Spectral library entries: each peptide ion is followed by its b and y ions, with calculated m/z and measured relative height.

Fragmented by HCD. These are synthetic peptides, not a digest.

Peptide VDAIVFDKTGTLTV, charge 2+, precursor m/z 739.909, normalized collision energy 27
118.0863	3	y1+
215.1026	25	b2+
219.1339	40	y2+
286.1397	100	b3+
332.2180	3	y3+
399.2238	69	b4+
433.2657	1	y4+
498.2922	21	b5+
540.8004	1	y10++
574.3033	3	b11++
591.3348	5	y6+
630.8453	1	b12++
632.8610	1	y12++
645.3607	5	b6+
681.3692	5	b13++
719.4298	8	y7+
760.3876	3	b7+
834.4567	24	y8+
888.4825	1	b8+
981.5251	72	y9+
989.5302	2	b9+
1046.5516	3	b10+
1080.5935	63	y10+
1147.5994	9	b11+
1193.6776	5	y11+
1260.6835	7	b12+
1264.7147	4	y12+
1361.7311	1	b13+
1379.7417	1	y13+

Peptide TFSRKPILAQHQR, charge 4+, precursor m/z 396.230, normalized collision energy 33
175.1190	36	y1+
220.6219	33	y3++
249.1234	9	b2+
284.6512	4	y4++
303.1775	60	y2+
310.6794	1	b5++
320.1697	27	y5++
321.5225	10	y8+++
336.1554	1	b3+
359.2057	4	b6++
364.2209	2	y9+++
376.7117	34	y6++
415.7478	2	b7++
416.2545	2	y10+++
427.2472	1	b11+++
433.2538	10	y7++
440.2365	93	y3+
445.2652	48	y11+++
472.2898	1	b8++
481.7802	9	y8++
492.2565	4	b4+
494.2880	33	y12+++
507.8084	6	b9++
545.8276	2	y9++
568.2950	58	y4+
571.8376	1	b10++
620.3515	17	b5+
623.8782	1	y10++
639.3322	100	y5+
667.3942	1	y11++
717.4042	1	b6+
752.4162	49	y6+
830.4883	2	b7+
865.5002	6	y7+
962.5530	2	y8+
1014.6095	1	b9+

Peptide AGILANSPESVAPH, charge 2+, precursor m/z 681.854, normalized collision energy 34
129.0659	2	b2+
156.0768	53	y1+
242.1499	72	b3+
253.1295	100	y2+
324.1666	38	y3+
355.2340	16	b4+
368.6848	8	y7++
412.2009	1	y8++
423.2350	6	y4+
426.2711	6	b5+
510.2671	13	y5+
540.3140	2	b6+
627.3461	2	b7+
639.3097	4	y6+
736.3624	33	y7+
823.3945	14	y8+
937.4374	17	y9+
1008.4745	18	y10+
1121.5586	6	y11+

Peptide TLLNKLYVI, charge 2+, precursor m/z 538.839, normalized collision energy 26
132.1019	44	y1+
215.1390	69	b2+
231.1703	29	y2+
328.2231	7	b3+
342.2262	1	b6++
394.2336	3	y3+
423.7578	11	b7++
431.7735	6	y7++
442.2660	3	b4+
473.2920	6	b8++
488.3155	2	y8++
570.3610	5	b5+
635.4127	6	y5+
683.4450	18	b6+
749.4556	28	y6+
846.5084	73	b7+
862.5397	100	y7+
945.5768	47	b8+
975.6237	2	y8+

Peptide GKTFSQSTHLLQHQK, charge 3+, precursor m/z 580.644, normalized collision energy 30
147.1128	15	y1+
186.1237	43	b2+
275.1714	6	y2+
287.1714	9	b3+
412.2303	9	y3+
452.2616	5	y7++
487.7382	9	b9++
540.2889	5	y4+
544.2802	6	b10++
610.3307	5	y10++
653.3729	10	y5+
653.8467	31	y11++
727.3810	40	y12++
766.4570	10	y6+
777.9048	100	y13++
797.4102	5	b14++
903.5159	6	y7+

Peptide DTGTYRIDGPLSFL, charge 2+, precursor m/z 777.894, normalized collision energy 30
132.1019	11	y1+
217.0819	20	b2+
274.1034	3	b3+
279.1703	100	y2+
366.2024	14	y3+
375.1510	10	b4+
490.2276	6	b9++
538.2144	1	b5+
538.7540	23	b10++
576.3392	8	y5+
595.2960	10	b11++
633.3607	5	y6+
638.8120	16	b12++
694.3155	16	b6+
712.3463	2	b13++
748.3876	1	y7+
807.3995	19	b7+
861.4716	1	y8+
922.4265	51	b8+
979.4479	42	b9+
1017.5728	6	y9+
1076.5007	2	b10+
1180.6361	10	y10+
1189.5848	54	b11+
1276.6168	52	b12+
1281.6837	2	y11+
1338.7052	6	y12+
1423.6852	5	b13+

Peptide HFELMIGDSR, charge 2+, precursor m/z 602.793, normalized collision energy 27
175.1190	4	y1+
262.1510	100	y2+
285.1346	81	b2+
377.1779	2	y3+
414.1772	16	b3+
434.1994	12	y4+
527.2612	17	b4+
534.2631	1	y9++
547.2834	15	y5+
658.3018	12	b5+
678.3239	21	y6+
771.3858	9	b6+
791.4080	26	y7+
828.4073	1	b7+
920.4506	75	y8+
943.4342	26	b8+
1067.5190	48	y9+

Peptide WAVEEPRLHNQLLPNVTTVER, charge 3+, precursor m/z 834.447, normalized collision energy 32
175.1190	14	y1+
258.1237	41	b2+
357.1921	8	b3+
458.2484	14	y8++
486.2347	2	b4+
605.3253	8	y5+
616.8122	11	b10++
680.8415	25	b11++
704.3937	5	y6+
737.3835	20	b12++
793.9255	4	b13++
818.4366	7	y7+
899.4734	4	b15++
915.4894	100	y8+
944.0316	16	y16++
1008.5529	4	y17++
1028.5735	15	y9+
1073.0742	8	y18++
1118.5741	7	b9+
1122.6084	12	y19++
1141.6576	6	y10+
1158.1270	8	y20++

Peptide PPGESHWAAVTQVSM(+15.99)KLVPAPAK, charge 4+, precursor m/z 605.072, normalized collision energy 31
147.1128	50	y1+
195.1128	8	b2+
303.1375	16	b6++
315.2027	76	y3+
381.1768	9	b4+
396.1772	42	b7++
431.6957	70	b8++
467.2143	78	b9++
483.2926	100	y5+
485.7914	9	y9++
516.7485	16	b10++
519.3007	12	y15+++
529.3074	9	y10++
567.2723	14	b11++
574.9471	13	b16+++
582.3610	23	y6+
631.3016	30	b12++
680.8359	21	b13++
693.3947	24	y13++
695.4450	23	y7+
724.3519	17	b14++
742.9289	15	y14++
774.0754	65	y22+++
778.4474	49	y15++
813.9660	44	y16++
861.9171	14	b16++
862.3842	15	b8+
918.4591	19	b17++
967.9933	14	b18++
1057.6074	15	y10+